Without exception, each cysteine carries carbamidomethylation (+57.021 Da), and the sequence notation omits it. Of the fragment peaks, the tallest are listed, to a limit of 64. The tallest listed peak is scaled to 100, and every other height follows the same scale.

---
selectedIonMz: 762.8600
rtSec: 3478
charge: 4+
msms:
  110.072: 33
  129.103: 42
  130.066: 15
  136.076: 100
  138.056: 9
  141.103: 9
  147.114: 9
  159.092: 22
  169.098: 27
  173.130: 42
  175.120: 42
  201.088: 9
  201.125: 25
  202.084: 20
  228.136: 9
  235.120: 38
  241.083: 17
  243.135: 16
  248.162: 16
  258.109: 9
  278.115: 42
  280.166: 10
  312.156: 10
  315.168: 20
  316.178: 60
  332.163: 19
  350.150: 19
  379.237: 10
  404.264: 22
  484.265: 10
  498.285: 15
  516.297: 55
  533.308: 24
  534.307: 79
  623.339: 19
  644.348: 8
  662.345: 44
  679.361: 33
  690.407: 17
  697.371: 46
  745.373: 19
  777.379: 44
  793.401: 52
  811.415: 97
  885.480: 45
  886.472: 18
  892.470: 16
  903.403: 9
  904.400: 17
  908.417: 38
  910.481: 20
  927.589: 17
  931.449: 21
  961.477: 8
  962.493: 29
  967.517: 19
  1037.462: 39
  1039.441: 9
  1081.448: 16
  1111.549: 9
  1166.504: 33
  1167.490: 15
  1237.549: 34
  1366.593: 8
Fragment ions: 175.120 (y1) | 404.264 (y3) | 533.308 (y4) | 662.345 (y5) | 777.379 (y6) | 908.417 (y7) | 1037.462 (y8) | 1166.504 (y9) | 1237.549 (y10) | 1366.593 (y11) | 235.120 (b2) | 534.307 (b5) | 697.371 (b6) | 811.415 (b7) | 910.481 (b8) | 1111.549 (b10) | 644.348 (y5-H2O) | 316.178 (b3-H2O) | 516.297 (b5-H2O) | 679.361 (b6-H2O) | 793.401 (b7-H2O) | 892.470 (b8-H2O) | 173.130 (int(VT-CO)) | 201.088 (int(EA)) | 201.125 (int(VT)) | 202.084 (int(SN)) | 228.136 (int(NL)) | 243.135 (int(LQ[+0.9840])) | 278.115 (int(YN)) | 315.168 (int(SNL)) | 110.072 (imm H) | 136.076 (imm Y)
Likeliest peptide: HPVTVYNVSNLQ[+0.9840]ESLEAEEMDEETKR, 65% / HPVTVYNVSN[+0.9840]LQESLEAEEMDEETKR, 30%
Localization is not certain.
Source protein: Zinc finger FYVE domain-containing protein 1 (ZFYVE1, Q9HBF4) | Organism: Homo sapiens | Observed mass: 3047.411 Da

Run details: Organism: Homo sapiens. Digestion protease: trypsin. Precursor fragmentation: HCD.